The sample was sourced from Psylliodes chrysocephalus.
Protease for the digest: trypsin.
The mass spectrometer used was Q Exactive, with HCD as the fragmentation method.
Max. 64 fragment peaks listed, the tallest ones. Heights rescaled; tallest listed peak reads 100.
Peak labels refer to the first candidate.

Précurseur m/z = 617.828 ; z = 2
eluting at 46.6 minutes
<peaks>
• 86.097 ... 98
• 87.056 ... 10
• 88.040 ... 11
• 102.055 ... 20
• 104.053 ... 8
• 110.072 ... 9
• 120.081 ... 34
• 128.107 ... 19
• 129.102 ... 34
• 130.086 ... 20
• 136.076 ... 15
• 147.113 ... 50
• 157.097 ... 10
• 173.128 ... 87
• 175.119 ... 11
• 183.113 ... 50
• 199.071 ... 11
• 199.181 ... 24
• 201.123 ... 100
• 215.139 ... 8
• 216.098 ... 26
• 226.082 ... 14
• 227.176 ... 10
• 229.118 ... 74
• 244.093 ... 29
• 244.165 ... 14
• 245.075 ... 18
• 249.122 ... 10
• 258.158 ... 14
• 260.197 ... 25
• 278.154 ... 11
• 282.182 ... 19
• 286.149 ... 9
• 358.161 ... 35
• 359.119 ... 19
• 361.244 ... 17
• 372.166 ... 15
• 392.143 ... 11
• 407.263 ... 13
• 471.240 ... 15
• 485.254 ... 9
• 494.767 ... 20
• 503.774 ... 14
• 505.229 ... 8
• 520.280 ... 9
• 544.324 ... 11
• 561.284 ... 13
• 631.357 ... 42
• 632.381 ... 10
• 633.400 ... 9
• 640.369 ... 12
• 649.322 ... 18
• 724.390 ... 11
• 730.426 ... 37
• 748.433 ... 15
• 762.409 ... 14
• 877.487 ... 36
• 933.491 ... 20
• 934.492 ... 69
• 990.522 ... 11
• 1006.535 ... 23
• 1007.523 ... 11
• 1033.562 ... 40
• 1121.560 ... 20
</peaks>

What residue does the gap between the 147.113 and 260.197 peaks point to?
The separation is 113.084, consistent with leucine or isoleucine (L/I) at residue mass 113.084.

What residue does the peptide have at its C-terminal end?
Lysine (K).

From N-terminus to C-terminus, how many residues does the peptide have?
Number of residues: 10.

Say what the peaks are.
147.113: y1 | 260.197: y2 | 407.263: y3 | 544.324: y4 | 631.357: y5 | 730.426: y6 | 877.487: y7 | 1006.535: y8 | 503.774: y8^2 | 1121.560: y9 | 561.284: y9^2 | 229.118: b2 | 358.161: b3 | 505.229: b4 | 129.102: y1-18 | 130.086: y1-17 | 494.767: y8-18^2 | 201.123: a2 | 245.075: internal DE | 372.166: internal SHF | 392.143: internal DEF | 485.254: internal SHFL | 86.097: Imm-L/I | 88.040: Imm-D | 102.055: Imm-E | 110.072: Imm-H | 120.081: Imm-F

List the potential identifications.
LDEFVSHFLK (0.99)

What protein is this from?
S-(hydroxymethyl)glutathione dehydrogenase (PSYICH_LOCUS11903, A0A9P0CZV4), residues 344 to 353.